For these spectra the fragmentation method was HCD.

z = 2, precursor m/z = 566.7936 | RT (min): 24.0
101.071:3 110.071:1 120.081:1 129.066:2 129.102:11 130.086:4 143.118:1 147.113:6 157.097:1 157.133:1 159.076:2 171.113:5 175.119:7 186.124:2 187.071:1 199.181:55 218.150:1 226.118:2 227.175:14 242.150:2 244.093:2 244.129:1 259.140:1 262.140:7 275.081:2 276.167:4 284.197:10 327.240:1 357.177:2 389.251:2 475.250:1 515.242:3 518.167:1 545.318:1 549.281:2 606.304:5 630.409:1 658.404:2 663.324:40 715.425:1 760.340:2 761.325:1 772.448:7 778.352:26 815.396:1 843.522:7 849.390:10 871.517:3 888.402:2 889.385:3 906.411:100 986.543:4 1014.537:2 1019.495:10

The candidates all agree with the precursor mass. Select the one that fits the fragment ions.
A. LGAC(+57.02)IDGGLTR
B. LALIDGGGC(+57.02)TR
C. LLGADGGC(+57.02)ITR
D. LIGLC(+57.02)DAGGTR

C. A count of matched b and y ions gives 6 for A, 3 for B, 12 for C and 7 for D.

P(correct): 0.99
Peak labels:
906.411 y9+
199.181 a2+
663.324 y6+
778.352 y7+
227.175 b2+
1019.495 y10+
284.197 b3+
849.390 y8+
175.119 y1+
171.113 internal LG
606.304 y5+
276.167 y2+
889.385 y9-NH3+
101.071 internal GA-CO
888.402 y9-H2O+
549.281 y4+
389.251 y3+
129.066 internal GA
357.177 internal LGAD
159.076 internal AD-CO
242.150 internal LGA
275.081 internal GGC(+57.02)
244.093 internal GAD
760.340 y7-H2O+
143.118 internal LG-CO
259.140 y2-NH3+
187.071 internal AD
761.325 y7-NH3+